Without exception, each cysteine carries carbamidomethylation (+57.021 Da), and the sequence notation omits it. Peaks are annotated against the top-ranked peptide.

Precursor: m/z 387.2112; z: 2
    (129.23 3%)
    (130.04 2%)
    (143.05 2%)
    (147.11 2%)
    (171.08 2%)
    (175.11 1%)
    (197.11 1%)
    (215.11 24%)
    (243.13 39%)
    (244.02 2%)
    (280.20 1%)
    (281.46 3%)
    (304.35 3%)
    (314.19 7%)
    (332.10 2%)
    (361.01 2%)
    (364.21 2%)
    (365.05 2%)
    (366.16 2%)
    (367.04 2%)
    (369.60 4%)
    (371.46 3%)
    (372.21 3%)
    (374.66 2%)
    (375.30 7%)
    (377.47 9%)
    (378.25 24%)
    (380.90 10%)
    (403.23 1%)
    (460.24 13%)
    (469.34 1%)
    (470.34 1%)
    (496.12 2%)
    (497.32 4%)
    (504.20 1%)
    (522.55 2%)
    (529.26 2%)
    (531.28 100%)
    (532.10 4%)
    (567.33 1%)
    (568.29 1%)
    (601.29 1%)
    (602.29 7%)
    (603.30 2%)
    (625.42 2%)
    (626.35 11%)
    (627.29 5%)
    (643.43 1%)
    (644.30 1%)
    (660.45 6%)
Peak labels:
y4 460.24
y5 531.28
y6 660.45
b2 243.13
b3 314.19
a2 215.11
prec-H2O²⁺ 378.25
y5+i 532.10
ID: LEAGVER (80%); alternatively (ac)-SIAGAANK (10%)
Precursor neutral mass: 772.408 Da

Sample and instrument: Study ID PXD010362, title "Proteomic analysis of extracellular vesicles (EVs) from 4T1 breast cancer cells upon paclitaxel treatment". Sampled organism(s): Mus musculus. Experimental condition: strain: 4T1; material: extracellular vesicles; treatment: paclitaxel; time: 72 h; medium: EV-depleted medium with 5% FBS. These spectra were measured on LTQ Orbitrap Elite. Expect fragment mass errors of up to 0.5 m/z.